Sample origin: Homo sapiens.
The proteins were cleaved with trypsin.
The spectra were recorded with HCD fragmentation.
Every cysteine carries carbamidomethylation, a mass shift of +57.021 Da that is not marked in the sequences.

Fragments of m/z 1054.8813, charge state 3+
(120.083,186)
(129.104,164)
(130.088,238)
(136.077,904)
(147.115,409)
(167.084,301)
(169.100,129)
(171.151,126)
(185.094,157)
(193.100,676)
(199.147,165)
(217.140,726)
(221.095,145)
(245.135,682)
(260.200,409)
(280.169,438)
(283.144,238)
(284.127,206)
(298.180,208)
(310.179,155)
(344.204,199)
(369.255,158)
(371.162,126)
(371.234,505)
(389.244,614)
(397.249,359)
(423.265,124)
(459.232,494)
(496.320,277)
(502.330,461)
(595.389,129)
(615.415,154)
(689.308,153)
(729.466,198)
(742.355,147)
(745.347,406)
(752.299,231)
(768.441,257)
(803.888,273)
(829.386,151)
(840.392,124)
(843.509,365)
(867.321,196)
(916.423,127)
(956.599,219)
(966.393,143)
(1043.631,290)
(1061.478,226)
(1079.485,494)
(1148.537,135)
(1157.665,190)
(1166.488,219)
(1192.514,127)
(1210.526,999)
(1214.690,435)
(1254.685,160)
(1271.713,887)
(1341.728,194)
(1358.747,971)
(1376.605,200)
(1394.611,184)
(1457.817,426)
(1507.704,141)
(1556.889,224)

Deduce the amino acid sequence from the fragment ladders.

With m/z 1054.8813 and charge 3+, the precursor has a neutral mass of 3161.622 Da.

From the C-terminus, the y series, with water plus one proton (19.018) as its origin:
y1 147.115: +128.097 = K
y2 260.200: +113.085 = L/I
y3 389.244: +129.044 = E
y4 502.330: +113.086 = L/I
y5 615.415: +113.085 = L/I
y6 729.466: +114.051 = N
y7 843.509: +114.043 = N
y8 956.599: +113.090 = L/I
y9 1043.631: +87.032 = S
y10 1157.665: +114.034 = N
y11 1214.690: +57.025 = G
y12 1271.713: +57.023 = G
y13 1358.747: +87.034 = S
y14 1457.817: +99.070 = V
y15 1556.889: +99.072 = V
From the last y ion to the intact peptide (MH+): 1605.74 = a gap, left open

For the b series, read from the N-terminus and start from a proton (1.007):
b2 245.135: +244.128 = a gap consistent with F + P, or L/I + M
b3 344.204: +99.069 = V
b4 459.232: +115.028 = D
b 742.355: +283.123 = a gap consistent with P + W
b 829.386: +87.031 = S
b 916.423: +87.037 = S
b 1079.485: +163.062 = Y
b 1210.526: +131.041 = M
b 1394.611: +184.085 = a gap consistent with P + S
b 1507.704: +113.093 = L/I

From b 1507.704, y 1556.889 and the neutral mass: 99.04 = V

These singly charged ions give only part of the sequence: (244.128 Da)VD(283.123 Da)SSYM(184.085 Da)LVVVSGGNSLNNLLELK. L is written for L/I.

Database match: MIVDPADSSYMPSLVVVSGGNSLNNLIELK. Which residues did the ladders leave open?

244.128 = MI (calculated 244.125)
283.123 = PAD (calculated 283.117)
184.085 = PS (calculated 184.085)
Calculated mass 3161.599 Da; observed 3161.622 Da.

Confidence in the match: 99%
Explained peaks:
1210.53  b11
1358.75  y13
136.08  Y immonium
1271.71  y12
217.14  a2
245.14  b2
389.24  y3
371.23  y3-H2O
459.23  b4
1079.49  b10
502.33  y4
280.17  int PSL-H2O
1214.69  y11
1457.82  y14
147.12  y1
260.20  y2
843.51  y7
397.25  int PSLV
167.08  int PS-H2O
1043.63  y9
496.32  int PSLVV
130.09  y1-NH3
1061.48  b10-H2O
1556.89  y15
956.60  y8
298.18  int PSL
284.13  int DPA
1376.61  b13-H2O
344.20  b3
729.47  y6
1341.73  y13-NH3
1157.67  y10
1394.61  b13
199.15  int VV
129.10  y1-H2O
1254.69  y12-NH3
185.09  int PS
615.42  y5
829.39  b8
742.36  b7
1507.70  b14
169.10  int PA
595.39  int PSLVVV
916.42  b9
1192.51  b11-H2O
371.16  int PADS
171.15  int VV-CO